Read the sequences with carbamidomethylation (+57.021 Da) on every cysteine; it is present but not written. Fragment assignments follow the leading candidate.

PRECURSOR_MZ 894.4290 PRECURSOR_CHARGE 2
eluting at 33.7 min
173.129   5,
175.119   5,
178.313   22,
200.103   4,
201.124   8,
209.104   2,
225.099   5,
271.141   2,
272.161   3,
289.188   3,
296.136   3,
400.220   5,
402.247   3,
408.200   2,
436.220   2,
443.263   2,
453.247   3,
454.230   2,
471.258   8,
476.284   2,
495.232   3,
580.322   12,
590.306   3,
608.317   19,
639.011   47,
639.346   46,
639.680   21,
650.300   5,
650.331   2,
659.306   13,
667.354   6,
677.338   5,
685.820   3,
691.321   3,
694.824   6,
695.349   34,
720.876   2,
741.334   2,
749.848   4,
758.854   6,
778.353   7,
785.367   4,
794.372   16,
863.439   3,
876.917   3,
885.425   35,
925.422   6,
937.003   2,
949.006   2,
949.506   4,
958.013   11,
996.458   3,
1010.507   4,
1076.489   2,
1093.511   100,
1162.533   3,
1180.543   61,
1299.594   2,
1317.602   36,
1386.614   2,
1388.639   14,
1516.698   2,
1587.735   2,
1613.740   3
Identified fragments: 175.12 = y1, 402.25 = y3, 691.32 = y5, 778.35 = y6, 925.42 = y7, 996.46 = y8, 1093.51 = y9, 1180.54 = y10, 1317.60 = y11, 659.31 = y11 2+, 1388.64 = y12, 694.82 = y12 2+, 1516.70 = y13, 758.85 = y13 2+, 1587.74 = y14, 794.37 = y14 2+, 201.12 = b2, 272.16 = b3, 400.22 = b4, 471.26 = b5, 608.32 = b6, 695.35 = b7, 863.44 = b9, 1010.51 = b10, 1386.61 = b13, 1613.74 = b15, 1076.49 = y9-NH3, 1162.53 = y10-H2O, 1299.59 = y11-H2O, 650.30 = y11-H2O 2+, 685.82 = y12-H2O 2+, 749.85 = y13-H2O 2+, 785.37 = y14-H2O 2+, 453.25 = b5-H2O, 454.23 = b5-NH3, 590.31 = b6-H2O, 677.34 = b7-H2O, 173.13 = a2, 443.26 = a5, 580.32 = a6, 667.35 = a7, 885.43 = parent-H2O 2+, 200.10 = int AQ, 209.10 = int AH, 225.10 = int HS, 271.14 = int AQA, 296.14 = int AHS, 408.20 = int AQAH
Top hit: SIAQAHSPAFSCEQVR
How sure: 99%
Formula: C75H118N24O25S | Precursor error: +0.8 ppm | From protein: Monocyte differentiation antigen CD14 (CD14, P08571) | Species: Homo sapiens | Precursor neutral mass: 1786.843 Da | Stretches of unproven order: S1-I2, C12-E13, Q14-V15

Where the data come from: This one is from Homo sapiens. Sample conditions: method: Orbitrap Fusion Lumos, trypsin digest, EThcD. Digest: trypsin. MS2 fragmentation method: HCD.